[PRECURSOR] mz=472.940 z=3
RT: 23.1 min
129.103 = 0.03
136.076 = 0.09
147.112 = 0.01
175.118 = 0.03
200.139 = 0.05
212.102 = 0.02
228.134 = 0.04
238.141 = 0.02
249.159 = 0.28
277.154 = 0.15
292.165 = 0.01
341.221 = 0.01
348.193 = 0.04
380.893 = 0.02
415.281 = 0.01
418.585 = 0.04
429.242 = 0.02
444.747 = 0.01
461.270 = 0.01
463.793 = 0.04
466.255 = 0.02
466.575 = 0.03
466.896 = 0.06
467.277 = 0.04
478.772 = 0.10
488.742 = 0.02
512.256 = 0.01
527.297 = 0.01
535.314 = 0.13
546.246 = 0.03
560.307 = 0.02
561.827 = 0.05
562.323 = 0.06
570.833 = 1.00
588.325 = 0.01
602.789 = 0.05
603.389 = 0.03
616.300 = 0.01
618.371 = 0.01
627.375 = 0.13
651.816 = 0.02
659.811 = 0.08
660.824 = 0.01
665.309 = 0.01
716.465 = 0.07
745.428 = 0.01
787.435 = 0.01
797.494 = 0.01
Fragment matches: 175.118 = y1 +R, 238.141 = y4^2 +GSR, 429.242 = y7^2 +RPE, 478.772 = y8^2 +V, 535.314 = y9^2 +I, 570.833 = y10^2 +A, 380.893 = y10^3, 627.375 = y11^2 +L, 418.585 = y11^3, 277.154 = b2 +YL, 348.193 = b3 +A, 561.827 = y10-H2O^2, 562.323 = y10-NH3^2, 618.371 = y11-H2O^2, 249.159 = a2, 136.076 = Imm-Y
ID: YLAIVRPEGSRR
Confidence: 0.99
Modifications: none; Molecular formula: C62H105N21O17; Theoretical neutral mass: 1415.7997 Da; Intensity explained: 72%; Order not shown by the fragments: R6-E8, G9-R11

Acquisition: Precursors were fragmented using HCD. Material: synthetic peptides.